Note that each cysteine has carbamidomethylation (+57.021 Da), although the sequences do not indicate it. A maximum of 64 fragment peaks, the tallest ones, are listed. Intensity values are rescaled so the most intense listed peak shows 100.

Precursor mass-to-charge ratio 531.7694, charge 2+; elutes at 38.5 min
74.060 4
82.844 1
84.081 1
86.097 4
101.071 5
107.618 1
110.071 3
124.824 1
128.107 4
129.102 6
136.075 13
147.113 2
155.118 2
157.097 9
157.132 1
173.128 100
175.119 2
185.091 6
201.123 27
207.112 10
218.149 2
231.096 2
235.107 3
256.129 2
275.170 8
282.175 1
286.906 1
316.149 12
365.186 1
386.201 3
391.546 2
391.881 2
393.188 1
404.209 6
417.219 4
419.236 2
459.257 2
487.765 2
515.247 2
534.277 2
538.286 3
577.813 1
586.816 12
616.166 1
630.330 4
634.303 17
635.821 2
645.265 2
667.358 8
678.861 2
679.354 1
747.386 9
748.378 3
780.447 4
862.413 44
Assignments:
y1: 147.11
y2: 218.15
y3: 275.17
y4: 404.21
y6: 634.30
y7: 747.39
y8: 862.41
b2: 201.12
b3: 316.15
y1-H2O: 129.10
y4-H2O: 386.20
y5-H2O: 515.25
a1: 74.06
a2: 173.13
internal-TE: 231.10
imm K-NH3: 84.08
imm L/I: 86.10
Suggested sequence: TVDITEEGAK
Estimated confidence: almost certain
Modified residues: none
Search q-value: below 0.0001
Source protein: Germination protease (gpr, A0ABM5LZ34)
Residues: 52-61
Residues the ladder does not order: T1-V2, T5-E6

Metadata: The material is from Bacillus atrophaeus ATCC 9372. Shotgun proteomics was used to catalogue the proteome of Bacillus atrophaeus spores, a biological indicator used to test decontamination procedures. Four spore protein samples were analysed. Sample conditions: strain: ATCC 9372; material: spores; extract: SDS-PAGE single band, trypsin digest. The protease here was trypsin. The instrument in this experiment was Q Exactive HF.